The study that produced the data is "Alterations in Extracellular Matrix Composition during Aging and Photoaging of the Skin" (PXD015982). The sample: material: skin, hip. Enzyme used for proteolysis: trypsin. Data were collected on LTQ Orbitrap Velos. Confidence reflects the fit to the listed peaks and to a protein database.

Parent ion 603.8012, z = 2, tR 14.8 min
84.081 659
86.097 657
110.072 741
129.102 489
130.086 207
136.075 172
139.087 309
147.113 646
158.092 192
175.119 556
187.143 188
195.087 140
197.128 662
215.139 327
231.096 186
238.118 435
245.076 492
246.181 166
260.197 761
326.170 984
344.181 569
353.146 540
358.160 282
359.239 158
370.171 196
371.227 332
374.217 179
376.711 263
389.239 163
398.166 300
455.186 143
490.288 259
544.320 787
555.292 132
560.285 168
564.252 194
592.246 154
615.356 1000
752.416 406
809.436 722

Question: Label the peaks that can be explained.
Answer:
immonium K-17	84.081
immonium L/I	86.097
immonium H	110.072
y1-17	158.092
y1	175.119
a4	370.171
y4	374.217
y8^2	376.711
b4	398.166
b5	455.186
y6	544.320
y12^2	555.292
a6	564.252
b6	592.246
y7	615.356
y8	752.416
y9	809.436

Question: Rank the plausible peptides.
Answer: N(-nh3)GDKGHAGLAGAR (confidence 90%)

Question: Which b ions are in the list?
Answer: b4, b5 and b6.

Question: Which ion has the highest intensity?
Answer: The annotation at m/z 615.356 is y7, which stands for the last 7 residues (AGLAGAR), charge 1+.

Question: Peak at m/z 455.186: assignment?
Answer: m/z 455.186 is assigned as b5, that is, the first 5 residues (NGDKG), charge 1+.